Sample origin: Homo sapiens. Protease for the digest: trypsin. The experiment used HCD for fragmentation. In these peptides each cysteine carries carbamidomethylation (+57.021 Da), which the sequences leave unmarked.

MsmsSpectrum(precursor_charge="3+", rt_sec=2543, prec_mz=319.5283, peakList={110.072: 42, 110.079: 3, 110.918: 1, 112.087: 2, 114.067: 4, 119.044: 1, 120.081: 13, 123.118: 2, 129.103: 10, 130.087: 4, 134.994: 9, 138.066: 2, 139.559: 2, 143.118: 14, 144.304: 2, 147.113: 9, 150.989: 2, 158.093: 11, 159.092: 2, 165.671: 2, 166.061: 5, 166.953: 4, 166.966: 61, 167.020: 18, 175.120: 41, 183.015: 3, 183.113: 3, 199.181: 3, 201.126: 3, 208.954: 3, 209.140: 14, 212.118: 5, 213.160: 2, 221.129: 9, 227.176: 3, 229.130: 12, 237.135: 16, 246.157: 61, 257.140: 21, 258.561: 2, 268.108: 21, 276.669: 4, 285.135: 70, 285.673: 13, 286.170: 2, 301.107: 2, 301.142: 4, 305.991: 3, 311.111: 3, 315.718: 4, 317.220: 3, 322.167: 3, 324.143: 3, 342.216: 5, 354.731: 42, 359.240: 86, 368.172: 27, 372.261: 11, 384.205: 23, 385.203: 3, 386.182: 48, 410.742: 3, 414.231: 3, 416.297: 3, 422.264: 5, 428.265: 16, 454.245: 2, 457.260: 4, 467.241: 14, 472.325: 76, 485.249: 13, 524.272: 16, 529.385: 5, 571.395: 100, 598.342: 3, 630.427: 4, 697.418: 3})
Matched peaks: 175.120 = y1; 246.157 = y2; 359.240 = y3; 472.325 = y4; 571.395 = y5; 354.731 = y6²⁺; 428.265 = y7²⁺; 386.182 = b3; 485.249 = b4; 598.342 = b5; 158.093 = y1-NH3; 229.130 = y2-NH3; 342.216 = y3-NH3; 368.172 = b3-H2O; 467.241 = b4-H2O; 221.129 = a2; 457.260 = a4; 199.181 = LL-CO internal; 209.140 = HV-CO internal; 213.160 = VL internal; 227.176 = LL internal; 237.135 = HV internal; 257.140 = FH-CO internal; 285.135 = FH internal; 384.205 = FHV internal; 110.072 = H immonium; 112.087 = R-NH3 immonium; 120.081 = F immonium
Rank 1: TFHVLLAR (prob. 99%)
Modifications: none
Monoisotopic mass: 955.5603 Da
Explained intensity: 72%
Protein match: Ciliary neurotrophic factor (CNTF, P26441)
Protein positions: 82-89